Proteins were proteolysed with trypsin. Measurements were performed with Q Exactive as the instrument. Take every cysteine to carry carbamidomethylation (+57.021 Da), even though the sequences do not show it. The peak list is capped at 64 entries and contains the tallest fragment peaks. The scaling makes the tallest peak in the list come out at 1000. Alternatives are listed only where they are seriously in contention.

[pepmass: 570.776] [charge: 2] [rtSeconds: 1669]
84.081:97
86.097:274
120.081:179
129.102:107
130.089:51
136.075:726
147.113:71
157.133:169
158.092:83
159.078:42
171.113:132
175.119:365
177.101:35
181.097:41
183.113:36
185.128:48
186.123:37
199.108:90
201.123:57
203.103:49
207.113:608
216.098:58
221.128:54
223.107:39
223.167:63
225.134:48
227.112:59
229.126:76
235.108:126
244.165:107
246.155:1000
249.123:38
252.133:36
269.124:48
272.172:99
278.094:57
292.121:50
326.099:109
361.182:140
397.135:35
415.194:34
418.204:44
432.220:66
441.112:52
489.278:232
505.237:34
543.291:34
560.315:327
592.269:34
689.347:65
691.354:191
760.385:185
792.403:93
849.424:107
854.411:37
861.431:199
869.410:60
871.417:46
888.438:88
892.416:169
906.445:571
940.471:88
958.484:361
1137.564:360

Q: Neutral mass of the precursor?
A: By the relation M = (m/z − 1.00728) × 2, M is 1139.537 Da.

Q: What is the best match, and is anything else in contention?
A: AYGGTMAGSAVR - very strong

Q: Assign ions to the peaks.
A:
- immonium Y, 136.075
- y(1)-NH3, 158.092
- y(1), 175.119
- a(2), 207.113
- internal GGT, 216.098
- b(2), 235.108
- y(5), 489.278
- y(6)-NH3, 543.291
- y(6), 560.315
- y(7), 691.354
- y(8), 792.403
- y(9), 849.424
- y(10)-H2O, 888.438
- y(10), 906.445

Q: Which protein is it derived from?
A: 60S ribosomal protein L34 (LOC112274638, A9SGF2, Physcomitrium patens), residues 77 to 88; the same sequence is also encoded elsewhere (other genes: 2).